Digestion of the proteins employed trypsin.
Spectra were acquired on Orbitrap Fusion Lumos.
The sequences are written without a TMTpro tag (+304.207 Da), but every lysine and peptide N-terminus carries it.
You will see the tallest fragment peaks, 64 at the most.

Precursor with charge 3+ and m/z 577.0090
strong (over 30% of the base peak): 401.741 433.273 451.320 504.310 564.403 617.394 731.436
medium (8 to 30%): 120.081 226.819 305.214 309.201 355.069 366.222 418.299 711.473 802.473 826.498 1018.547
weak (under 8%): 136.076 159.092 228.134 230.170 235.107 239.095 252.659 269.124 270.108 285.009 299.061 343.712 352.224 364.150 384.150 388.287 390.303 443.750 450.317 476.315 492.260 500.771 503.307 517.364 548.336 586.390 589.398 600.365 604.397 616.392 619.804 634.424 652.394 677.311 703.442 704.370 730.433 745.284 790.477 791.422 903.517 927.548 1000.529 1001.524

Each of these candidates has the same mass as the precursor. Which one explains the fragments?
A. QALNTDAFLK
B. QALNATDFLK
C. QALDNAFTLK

Best fit: B

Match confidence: confident, 99%
Interpreted peaks:
451.320,y1
564.403,y2
711.473,y3
826.498,y4
927.548,y5
433.273,b1
504.310,b2
617.394,b3
731.436,b4
802.473,b5
903.517,b6
1018.547,b7
600.365,b3-NH3
1000.529,b7-H2O
1001.524,b7-NH3
476.315,a2
589.398,a3
703.442,a4
228.134,int(LN)
364.150,int(TDF)
120.081,immonium F
305.214,cleaved tag